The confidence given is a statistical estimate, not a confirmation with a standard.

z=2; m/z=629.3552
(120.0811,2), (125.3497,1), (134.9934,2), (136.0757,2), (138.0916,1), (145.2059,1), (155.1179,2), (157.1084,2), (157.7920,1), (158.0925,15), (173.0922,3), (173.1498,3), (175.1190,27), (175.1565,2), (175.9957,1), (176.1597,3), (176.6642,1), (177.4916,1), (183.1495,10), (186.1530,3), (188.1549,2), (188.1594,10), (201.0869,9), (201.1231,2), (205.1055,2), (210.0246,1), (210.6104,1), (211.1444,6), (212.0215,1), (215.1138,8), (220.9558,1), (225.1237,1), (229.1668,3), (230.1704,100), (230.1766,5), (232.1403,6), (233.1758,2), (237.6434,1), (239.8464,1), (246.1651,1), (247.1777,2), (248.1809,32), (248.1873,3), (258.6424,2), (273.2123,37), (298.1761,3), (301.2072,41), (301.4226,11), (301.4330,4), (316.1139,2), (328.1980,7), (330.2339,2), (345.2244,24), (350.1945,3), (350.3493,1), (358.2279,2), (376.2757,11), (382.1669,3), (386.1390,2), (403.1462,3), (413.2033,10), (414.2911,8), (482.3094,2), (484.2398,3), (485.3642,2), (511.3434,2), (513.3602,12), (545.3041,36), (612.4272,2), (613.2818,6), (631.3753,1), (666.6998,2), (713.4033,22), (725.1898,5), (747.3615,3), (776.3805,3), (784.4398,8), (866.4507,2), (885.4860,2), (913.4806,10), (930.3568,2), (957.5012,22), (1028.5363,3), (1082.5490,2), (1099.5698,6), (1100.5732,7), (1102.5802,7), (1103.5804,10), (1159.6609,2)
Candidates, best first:
1. [+229.1629]-APLSDAELGR: 0.99
Formula: C51[13C]4H93N14[15N]O18
Calculated monoisotopic mass: 1256.6928 Da
Share of listed intensity explained: 67%
Backbone bonds with an ion: 7 of 9
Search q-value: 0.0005
Source protein: Proline rich 36 (Prr36, E9PV26)
Fragment ions: 175.1190 is y1 | 232.1403 is y2 | 345.2244 is y3 | 545.3041 is y5 | 747.3615 is y7 | 957.5012 is y9 | 301.2072 is b1 | 511.3434 is b3 | 713.4033 is b5 | 784.4398 is b6 | 913.4806 is b7 | 157.1084 is y1-H2O | 158.0925 is y1-NH3 | 215.1138 is y2-NH3 | 328.1980 is y3-NH3 | 273.2123 is a1 | 885.4860 is a7 | 173.0922 is internal AE-CO | 183.1495 is internal PL-CO | 201.0869 is internal AE | 201.1231 is internal LS | 211.1444 is internal PL | 298.1761 is internal PLS | 316.1139 is internal DAE | 403.1462 is internal SDAE | 413.2033 is internal PLSD | 484.2398 is internal PLSDA | 613.2818 is internal PLSDAE | 230.1704 is cleaved tag

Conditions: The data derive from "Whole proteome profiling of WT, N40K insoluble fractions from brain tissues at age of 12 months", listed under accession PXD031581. The sample was prepared from Mus musculus. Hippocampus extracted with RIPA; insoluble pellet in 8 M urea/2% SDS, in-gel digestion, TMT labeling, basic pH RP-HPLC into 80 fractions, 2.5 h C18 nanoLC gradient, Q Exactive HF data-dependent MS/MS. Enzymatic digestion was performed using trypsin. Run on Q Exactive HF, fragmented with HCD.